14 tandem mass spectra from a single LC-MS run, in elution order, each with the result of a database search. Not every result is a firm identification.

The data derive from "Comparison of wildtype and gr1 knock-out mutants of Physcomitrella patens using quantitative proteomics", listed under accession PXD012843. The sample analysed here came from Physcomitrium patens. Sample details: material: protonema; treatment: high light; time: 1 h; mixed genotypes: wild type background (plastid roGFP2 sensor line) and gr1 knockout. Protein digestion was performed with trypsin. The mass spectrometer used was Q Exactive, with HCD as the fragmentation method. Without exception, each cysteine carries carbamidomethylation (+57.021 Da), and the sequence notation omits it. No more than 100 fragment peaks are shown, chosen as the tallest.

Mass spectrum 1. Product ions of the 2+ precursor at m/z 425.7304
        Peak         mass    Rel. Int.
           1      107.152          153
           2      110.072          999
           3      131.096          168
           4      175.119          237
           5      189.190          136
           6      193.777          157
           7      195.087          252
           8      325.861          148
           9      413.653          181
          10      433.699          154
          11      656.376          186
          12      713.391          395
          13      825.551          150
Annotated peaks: 175.119: y1 +R; 656.376: y6; 713.391: y7 +G; 195.087: b2 +HG; 110.072: immonium H
Possible peptides:
- HGALAPER (75%)

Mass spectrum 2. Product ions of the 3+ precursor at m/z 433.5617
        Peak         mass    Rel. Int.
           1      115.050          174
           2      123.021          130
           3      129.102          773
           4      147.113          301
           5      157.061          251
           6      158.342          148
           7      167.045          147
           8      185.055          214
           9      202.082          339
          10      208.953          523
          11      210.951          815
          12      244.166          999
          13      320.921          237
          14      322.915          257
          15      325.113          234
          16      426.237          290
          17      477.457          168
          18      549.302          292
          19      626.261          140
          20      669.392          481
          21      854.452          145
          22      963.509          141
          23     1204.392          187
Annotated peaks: 147.113: y1 +K; 244.166: y2 +P; 669.392: y6; 549.302: y10(2+); 202.082: b2 +SN; 129.102: y1-18; 185.055: b2-17; 426.237: internal PTQV
Possible peptides:
- SNANDKPTQVPK (90%)

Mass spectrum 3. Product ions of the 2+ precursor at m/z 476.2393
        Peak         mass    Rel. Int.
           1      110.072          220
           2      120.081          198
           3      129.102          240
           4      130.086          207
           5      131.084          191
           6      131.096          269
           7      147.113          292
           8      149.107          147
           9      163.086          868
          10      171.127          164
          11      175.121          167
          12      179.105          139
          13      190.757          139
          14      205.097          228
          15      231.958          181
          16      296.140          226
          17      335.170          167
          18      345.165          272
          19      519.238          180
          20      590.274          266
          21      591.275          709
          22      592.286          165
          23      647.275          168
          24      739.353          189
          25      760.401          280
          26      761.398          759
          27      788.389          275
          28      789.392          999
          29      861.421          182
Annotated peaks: nothing assigned
Possible peptides: no confident match

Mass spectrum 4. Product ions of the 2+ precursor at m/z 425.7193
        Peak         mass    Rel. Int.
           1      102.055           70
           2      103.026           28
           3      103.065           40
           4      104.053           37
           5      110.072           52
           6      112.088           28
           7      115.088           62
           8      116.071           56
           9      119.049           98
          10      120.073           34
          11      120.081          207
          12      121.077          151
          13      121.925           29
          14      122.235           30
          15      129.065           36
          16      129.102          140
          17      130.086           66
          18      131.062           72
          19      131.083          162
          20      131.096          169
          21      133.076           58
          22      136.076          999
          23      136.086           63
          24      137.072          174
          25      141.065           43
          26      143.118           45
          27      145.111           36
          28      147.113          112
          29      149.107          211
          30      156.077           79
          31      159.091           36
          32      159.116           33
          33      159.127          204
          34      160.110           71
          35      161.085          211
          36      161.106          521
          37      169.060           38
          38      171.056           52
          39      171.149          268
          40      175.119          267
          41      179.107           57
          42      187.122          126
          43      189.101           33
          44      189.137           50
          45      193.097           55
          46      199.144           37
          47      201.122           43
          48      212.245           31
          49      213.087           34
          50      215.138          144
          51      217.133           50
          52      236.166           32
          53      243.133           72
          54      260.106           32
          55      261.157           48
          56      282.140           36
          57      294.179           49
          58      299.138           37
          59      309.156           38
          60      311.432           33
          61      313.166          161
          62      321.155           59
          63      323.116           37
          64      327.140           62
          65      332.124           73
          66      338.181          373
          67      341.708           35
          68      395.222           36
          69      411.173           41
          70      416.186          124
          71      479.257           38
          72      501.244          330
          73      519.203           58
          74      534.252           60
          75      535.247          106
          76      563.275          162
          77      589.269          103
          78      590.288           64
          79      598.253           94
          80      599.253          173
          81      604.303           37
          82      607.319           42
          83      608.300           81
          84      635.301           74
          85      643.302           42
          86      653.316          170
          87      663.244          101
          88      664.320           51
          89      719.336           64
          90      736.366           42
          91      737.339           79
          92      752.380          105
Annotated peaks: 147.113: y1 +K; 261.157: y2 +N; 479.257: y4 +AF; 608.300: y5 +E; 737.339: y6 +E; 243.133: b2 +LE; 590.288: b5 +EAF; 129.102: y1-18; 130.086: y1-17; 719.336: y6-18; 215.138: a2; 102.055: immonium E; 120.081: immonium F
Possible peptides:
- LEEAFNK (60%)

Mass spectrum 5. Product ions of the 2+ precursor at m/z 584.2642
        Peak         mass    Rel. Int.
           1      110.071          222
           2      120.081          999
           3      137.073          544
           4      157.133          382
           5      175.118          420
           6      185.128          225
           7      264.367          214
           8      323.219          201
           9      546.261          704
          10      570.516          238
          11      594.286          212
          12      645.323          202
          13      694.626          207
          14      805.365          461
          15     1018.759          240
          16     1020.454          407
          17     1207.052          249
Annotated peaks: 175.118: y1 +R; 546.261: y5; 645.323: y6 +V; 805.365: y7 +C; 1020.454: y10 +GGT; 120.081: immonium F
Possible peptides:
- FGGTCVGNAER (95%)

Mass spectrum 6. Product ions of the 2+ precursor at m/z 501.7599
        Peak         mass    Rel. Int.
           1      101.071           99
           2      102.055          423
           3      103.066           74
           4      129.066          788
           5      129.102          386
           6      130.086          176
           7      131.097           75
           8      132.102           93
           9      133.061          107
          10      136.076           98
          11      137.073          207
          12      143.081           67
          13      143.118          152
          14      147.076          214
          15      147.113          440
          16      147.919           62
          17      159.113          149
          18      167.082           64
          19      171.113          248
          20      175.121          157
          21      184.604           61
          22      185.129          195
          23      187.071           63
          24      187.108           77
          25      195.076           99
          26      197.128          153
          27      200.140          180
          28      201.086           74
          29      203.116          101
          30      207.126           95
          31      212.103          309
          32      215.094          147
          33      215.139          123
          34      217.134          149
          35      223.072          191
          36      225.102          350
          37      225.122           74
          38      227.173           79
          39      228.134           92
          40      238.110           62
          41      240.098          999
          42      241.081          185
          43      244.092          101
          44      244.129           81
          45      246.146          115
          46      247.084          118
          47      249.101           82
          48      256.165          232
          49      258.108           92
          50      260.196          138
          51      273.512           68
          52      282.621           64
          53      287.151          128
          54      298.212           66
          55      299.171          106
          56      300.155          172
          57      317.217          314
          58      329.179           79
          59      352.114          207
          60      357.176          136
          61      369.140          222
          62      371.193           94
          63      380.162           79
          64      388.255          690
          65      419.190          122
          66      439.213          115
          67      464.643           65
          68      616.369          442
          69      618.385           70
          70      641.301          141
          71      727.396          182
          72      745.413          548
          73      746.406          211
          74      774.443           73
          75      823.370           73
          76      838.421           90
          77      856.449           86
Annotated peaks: 147.113: y1 +K; 260.196: y2 +L; 317.217: y3 +G; 388.255: y4 +A; 616.369: y6 +LD; 745.413: y7 +E; 258.108: b2 +EQ; 129.102: y1-18; 130.086: y1-17; 727.396: y7-18; 856.449: y8-17; 240.098: b2-18; 241.081: b2-17; 369.140: b3-18; 102.055: a1; 244.092: internal DAG; 300.155: internal LDA; 357.176: internal LDAG; 371.193: internal QEL; 101.071: immonium Q
Possible peptides:
- EQELDAGLK (95%)

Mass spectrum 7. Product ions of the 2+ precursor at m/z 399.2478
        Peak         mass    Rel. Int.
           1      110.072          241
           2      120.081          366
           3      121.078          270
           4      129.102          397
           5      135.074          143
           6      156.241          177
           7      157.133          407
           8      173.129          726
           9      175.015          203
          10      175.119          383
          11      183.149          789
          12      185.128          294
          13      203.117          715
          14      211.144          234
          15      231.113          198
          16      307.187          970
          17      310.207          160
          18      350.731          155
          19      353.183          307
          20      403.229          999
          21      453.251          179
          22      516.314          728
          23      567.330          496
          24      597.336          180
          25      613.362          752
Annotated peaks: 175.119: y1 +R; 403.229: y3 +LD; 516.314: y4 +I; 613.362: y5 +P; 307.187: y5(2+); 185.128: b2 +LA; 157.133: a2; 183.149: internal PI-28; 211.144: internal PI
Possible peptides:
- LAPILDR (70%)

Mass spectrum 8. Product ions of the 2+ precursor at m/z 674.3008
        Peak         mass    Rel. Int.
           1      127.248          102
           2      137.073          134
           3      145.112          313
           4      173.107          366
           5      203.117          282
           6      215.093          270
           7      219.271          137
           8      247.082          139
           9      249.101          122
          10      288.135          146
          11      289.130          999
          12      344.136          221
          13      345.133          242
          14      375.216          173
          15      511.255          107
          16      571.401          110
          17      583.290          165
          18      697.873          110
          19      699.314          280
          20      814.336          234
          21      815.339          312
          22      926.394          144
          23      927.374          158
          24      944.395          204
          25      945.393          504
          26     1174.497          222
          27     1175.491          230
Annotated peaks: nothing assigned
Possible peptides: unknown

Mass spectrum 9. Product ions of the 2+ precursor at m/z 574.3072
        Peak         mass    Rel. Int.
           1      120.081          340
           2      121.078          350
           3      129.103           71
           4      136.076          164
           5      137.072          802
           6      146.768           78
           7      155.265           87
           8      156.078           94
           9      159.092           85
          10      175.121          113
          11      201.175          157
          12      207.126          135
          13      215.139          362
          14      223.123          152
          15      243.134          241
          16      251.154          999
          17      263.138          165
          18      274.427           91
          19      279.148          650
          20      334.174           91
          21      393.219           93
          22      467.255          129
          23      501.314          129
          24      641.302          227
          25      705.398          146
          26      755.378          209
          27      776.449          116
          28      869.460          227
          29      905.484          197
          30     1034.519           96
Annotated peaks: 175.121: y1 +R; 501.314: y5; 705.398: y7 +GF; 776.449: y8 +A; 905.484: y9 +E; 1034.519: y10 +E; 243.134: b2 +LE; 215.139: a2; 120.081: immonium F
Possible peptides:
- LEEAGFGVGIR (95%)

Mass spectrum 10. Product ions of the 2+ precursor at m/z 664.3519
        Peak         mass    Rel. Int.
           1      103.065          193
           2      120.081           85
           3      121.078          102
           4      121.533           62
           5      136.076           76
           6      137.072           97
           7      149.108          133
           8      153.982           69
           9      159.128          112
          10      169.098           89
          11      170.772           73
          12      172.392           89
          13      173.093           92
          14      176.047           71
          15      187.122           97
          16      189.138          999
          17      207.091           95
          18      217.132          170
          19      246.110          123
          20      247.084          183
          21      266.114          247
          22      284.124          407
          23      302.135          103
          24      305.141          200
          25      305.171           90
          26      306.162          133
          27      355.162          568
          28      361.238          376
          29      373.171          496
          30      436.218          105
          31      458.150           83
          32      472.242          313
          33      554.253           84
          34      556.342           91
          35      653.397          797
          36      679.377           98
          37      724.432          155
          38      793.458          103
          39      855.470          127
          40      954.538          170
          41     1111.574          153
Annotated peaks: nothing assigned
Possible peptides: no reliable match

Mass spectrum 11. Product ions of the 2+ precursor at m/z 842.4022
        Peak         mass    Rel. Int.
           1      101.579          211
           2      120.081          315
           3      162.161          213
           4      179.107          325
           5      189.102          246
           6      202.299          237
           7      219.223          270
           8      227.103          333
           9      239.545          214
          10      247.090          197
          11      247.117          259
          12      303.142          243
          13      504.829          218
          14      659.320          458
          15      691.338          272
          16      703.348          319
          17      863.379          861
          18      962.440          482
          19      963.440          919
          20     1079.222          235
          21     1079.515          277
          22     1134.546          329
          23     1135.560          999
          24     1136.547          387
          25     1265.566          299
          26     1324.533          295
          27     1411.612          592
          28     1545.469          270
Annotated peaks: nothing assigned
Possible peptides: no reliable match

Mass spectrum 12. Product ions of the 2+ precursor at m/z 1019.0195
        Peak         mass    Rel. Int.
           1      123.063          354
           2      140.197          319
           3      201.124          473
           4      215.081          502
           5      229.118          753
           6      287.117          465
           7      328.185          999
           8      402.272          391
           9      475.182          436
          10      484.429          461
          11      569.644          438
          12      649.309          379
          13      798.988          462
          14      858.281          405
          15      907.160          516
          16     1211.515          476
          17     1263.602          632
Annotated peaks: 402.272: y4; 1263.602: y12; 229.118: b2 +DL; 328.185: b3 +V; 201.124: a2
Possible peptides:
- DLVVTVM(+15.99)SAM(+15.99)GEEQIAALK (35%)

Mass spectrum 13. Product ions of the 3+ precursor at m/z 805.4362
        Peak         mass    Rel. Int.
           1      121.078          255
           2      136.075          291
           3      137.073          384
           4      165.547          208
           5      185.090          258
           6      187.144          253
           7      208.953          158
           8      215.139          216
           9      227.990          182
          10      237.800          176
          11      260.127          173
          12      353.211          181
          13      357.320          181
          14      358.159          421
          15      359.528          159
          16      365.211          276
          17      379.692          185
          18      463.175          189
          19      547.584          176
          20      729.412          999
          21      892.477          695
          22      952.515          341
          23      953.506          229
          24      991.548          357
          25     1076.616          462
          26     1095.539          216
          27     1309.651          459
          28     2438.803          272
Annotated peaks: nothing assigned
Possible peptides: none found

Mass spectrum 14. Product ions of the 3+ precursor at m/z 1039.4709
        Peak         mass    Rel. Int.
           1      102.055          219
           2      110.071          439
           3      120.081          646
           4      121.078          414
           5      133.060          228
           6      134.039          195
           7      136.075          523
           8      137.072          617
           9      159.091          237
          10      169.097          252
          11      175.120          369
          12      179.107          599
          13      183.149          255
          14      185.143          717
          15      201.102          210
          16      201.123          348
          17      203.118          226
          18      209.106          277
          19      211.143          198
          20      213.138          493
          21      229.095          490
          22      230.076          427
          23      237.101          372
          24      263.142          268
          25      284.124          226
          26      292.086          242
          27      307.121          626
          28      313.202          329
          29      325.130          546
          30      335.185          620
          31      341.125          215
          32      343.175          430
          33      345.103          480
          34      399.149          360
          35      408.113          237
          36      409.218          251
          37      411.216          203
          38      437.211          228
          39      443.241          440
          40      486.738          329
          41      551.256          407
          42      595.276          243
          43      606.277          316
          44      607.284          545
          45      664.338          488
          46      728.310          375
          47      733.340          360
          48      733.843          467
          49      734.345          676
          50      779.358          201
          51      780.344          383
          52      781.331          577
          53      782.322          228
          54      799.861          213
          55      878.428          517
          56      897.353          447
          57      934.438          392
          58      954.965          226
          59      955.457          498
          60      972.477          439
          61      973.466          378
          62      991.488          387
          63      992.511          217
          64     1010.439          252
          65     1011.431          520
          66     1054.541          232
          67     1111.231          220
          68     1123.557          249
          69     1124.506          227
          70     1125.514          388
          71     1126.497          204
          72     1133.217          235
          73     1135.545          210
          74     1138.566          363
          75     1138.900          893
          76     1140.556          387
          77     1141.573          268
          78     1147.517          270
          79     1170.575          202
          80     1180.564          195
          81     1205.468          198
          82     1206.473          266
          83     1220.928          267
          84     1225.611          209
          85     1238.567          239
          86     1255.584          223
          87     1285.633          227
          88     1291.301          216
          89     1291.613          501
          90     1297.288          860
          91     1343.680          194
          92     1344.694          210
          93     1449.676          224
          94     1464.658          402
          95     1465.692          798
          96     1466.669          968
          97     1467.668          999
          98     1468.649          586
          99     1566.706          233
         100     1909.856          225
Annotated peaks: nothing assigned
Possible peptides: no reliable match